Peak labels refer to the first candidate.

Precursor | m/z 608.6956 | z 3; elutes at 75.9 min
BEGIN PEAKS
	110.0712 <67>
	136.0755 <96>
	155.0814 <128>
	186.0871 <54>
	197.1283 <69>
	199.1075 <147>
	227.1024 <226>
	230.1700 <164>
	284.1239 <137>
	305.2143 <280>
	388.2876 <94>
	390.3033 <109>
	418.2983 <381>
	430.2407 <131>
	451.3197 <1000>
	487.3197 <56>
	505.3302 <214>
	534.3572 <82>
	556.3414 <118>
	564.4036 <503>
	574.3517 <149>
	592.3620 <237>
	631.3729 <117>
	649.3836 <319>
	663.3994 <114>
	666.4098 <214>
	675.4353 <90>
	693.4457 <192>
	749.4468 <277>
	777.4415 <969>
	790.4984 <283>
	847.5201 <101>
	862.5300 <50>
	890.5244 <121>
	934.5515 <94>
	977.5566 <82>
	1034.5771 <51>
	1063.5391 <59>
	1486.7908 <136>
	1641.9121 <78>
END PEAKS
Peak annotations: 451.32 [y1] | 564.40 [y2] | 693.45 [y3] | 790.50 [y4] | 847.52 [y5] | 934.55 [y6] | 418.30 [b1] | 505.33 [b2] | 592.36 [b3] | 649.38 [b4] | 777.44 [b5] | 890.52 [b6] | 977.56 [b7] | 1034.58 [b8] | 675.44 [y3-18] | 487.32 [b2-18] | 574.35 [b3-18] | 631.37 [b4-18] | 390.30 [a1] | 749.45 [a5] | 862.53 [a6] | 155.08 [GP internal] | 186.09 [GQ internal] | 199.11 [PE-28 internal] | 227.10 [PE internal] | 284.12 [GPE internal] | 305.21 [cleaved tag]
Interpretation: [TMTpro]-LSSGQISGPEIK[TMTpro]
P(correct): 99%
Could also be: none
Formula: C68[13C]14H140N16[15N]4O25
Backbone bonds with an ion: 11 of 11
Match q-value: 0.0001
From protein: AHNAK nucleoprotein (Ahnak, E9Q616)
Residues: 5286-5297
Measured neutral mass: 1823.065 Da

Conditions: The sample was sourced from Mus musculus. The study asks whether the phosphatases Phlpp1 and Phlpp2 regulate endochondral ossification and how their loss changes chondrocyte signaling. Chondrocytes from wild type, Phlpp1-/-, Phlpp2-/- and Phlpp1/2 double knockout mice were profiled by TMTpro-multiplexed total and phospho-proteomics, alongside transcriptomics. The sample: material: chondrocytes; extract: total protein (unenriched); fraction: 08. Digestion: trypsin. Tandem mass spectra were obtained on Orbitrap Fusion Lumos.